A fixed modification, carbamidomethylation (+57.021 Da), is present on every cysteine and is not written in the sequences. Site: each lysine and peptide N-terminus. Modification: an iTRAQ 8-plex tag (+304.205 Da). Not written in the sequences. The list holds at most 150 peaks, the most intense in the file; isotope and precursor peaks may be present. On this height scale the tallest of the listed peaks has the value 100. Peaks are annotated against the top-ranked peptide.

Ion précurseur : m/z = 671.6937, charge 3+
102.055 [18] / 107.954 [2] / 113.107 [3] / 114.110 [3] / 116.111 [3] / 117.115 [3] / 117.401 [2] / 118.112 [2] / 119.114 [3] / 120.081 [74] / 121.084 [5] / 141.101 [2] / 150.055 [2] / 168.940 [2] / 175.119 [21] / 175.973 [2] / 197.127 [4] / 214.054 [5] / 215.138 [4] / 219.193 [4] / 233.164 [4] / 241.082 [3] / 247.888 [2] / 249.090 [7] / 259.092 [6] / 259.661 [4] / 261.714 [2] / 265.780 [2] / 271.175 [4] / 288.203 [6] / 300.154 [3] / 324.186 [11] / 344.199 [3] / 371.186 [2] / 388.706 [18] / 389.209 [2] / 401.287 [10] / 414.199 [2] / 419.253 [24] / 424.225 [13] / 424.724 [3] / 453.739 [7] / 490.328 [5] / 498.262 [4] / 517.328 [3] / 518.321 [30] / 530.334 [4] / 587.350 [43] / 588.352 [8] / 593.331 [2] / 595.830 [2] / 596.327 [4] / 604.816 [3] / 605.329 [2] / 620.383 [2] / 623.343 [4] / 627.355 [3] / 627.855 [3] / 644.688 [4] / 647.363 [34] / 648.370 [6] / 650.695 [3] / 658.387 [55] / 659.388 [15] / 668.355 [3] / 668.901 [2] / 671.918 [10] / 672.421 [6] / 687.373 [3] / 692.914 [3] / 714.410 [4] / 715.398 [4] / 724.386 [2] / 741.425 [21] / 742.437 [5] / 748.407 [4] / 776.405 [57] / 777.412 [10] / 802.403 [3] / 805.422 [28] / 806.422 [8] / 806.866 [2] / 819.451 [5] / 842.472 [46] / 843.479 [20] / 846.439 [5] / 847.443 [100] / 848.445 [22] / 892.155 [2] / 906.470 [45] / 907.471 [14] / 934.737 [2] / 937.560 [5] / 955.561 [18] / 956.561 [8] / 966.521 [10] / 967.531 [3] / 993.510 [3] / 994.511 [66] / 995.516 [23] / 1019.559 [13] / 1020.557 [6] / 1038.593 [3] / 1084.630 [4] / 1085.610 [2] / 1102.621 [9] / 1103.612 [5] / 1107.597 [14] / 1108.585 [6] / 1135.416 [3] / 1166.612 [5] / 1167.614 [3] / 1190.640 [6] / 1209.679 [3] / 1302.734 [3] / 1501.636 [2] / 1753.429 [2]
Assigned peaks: 175.119 y1 +R | 288.203 y2 +I | 401.287 y3 +L | 530.334 y4 +E | 587.350 y5 +G | 658.387 y6 +A | 805.422 y7 +M[Oxidation] | 906.470 y8 +T | 453.739 y8^2 | 1019.559 y9 +L | 1166.612 y10 +F | 419.253 b1 +N | 518.321 b2 +V | 647.363 b3 +E | 776.405 b4 +E | 847.443 b5 +A | 994.511 b6 +F | 1107.597 b7 +L | 271.175 y2-NH3 | 741.425 y7-CH4SO | 842.472 y8-CH4SO | 955.561 y9-CH4SO | 1102.621 y10-CH4SO | 1190.640 b8-H2O | 490.328 a2 | 819.451 a5 | 966.521 a6 | 197.127 int(LT-H2O) | 215.138 int(LT) | 241.082 int(EE-H2O) | 249.090 int(TM[Oxidation]) | 259.092 int(EE) | 300.154 int(GEL) | 102.055 immonium E | 113.107 reporter ion | 114.110 reporter ion | 116.111 reporter ion | 117.115 reporter ion | 118.112 reporter ion | 119.114 reporter ion | 588.352 y5+i | 648.370 b3+i | 659.388 y6+i | 777.412 b4+i | 806.422 y7+i | 843.479 y8-CH4SO+i | 848.445 b5+i | 907.471 y8+i | 956.561 y9-CH4SO+i | 967.531 a6+i | 995.516 b6+i | 1020.557 y9+i | 1167.614 y10+i
Peptide: NVEEAFLTM[Oxidation]AGELIR
Chance of being right: 99%
Other contenders: none in contention
Mods: oxidation on M9; Formula: C81[13C]7H145N22[15N]O28S; Share of listed intensity explained: 74%; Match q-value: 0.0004; From protein: Uncharacterized protein (PTTT1_LOCUS51501, A0A8J9SJ86); Location: 128-142; Protein's organism: Phaeodactylum tricornutum

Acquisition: Species: Phaeodactylum tricornutum. Sample conditions: material: cells. The protease used was trypsin. Acquired on LTQ Orbitrap Velos.